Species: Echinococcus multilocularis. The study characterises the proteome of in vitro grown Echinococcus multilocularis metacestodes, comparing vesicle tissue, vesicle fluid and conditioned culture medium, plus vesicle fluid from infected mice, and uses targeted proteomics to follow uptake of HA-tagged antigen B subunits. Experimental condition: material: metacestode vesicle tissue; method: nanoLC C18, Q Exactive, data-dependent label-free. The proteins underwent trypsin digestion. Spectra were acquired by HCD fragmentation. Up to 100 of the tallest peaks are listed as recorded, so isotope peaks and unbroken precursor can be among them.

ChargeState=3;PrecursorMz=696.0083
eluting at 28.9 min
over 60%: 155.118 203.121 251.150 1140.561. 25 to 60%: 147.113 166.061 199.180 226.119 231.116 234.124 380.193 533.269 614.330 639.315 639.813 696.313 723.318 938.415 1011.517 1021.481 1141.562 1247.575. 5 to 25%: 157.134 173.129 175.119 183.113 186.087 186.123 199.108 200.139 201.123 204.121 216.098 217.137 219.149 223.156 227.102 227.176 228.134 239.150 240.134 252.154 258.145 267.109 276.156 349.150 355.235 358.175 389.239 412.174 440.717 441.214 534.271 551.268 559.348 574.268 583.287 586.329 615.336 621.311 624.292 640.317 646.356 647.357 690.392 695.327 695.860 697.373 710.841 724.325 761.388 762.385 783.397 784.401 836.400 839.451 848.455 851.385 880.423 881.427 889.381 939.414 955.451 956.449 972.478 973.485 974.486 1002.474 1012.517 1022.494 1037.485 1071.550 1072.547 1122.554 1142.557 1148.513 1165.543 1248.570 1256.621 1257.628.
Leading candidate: GKAPPYPQPEGQLGDC[+57.0215]MLK, 99%
Error: +0.4 ppm
Intensity explained: 17%
Backbone bonds with an ion: 9 of 18
Protein match: Sh3 containing grb2 protein 3 (EmuJ_000903800, A0A068YDL5)
Location: 81-99
Organism: Echinococcus multilocularis
Measured neutral mass: 2085.003 Da
Order taken from the database: G1-K2, A3-Y6, P7-Q8, P9-E10, G14-D15, C16-L18
Marked peaks: 147.11 -> y1, 551.27 -> y4, 723.32 -> y6, 836.40 -> y7, 1021.48 -> y9, 1247.58 -> y11, 624.29 -> y11(2+), 186.12 -> b2, 614.33 -> b6, 533.27 -> b10(2+), 1122.55 -> b11, 239.15 -> b3-H2O, 240.13 -> b3-NH3, 615.34 -> b6 M+1, 724.33 -> y6 M+1, 1248.57 -> y11 M+1
Likely also present: LIQVSTEDMEVK [z=2] - 227.18 -> b2, 355.24 -> b3, 851.39 -> y7, 938.42 -> y8, 1037.49 -> y9, 1165.54 -> y10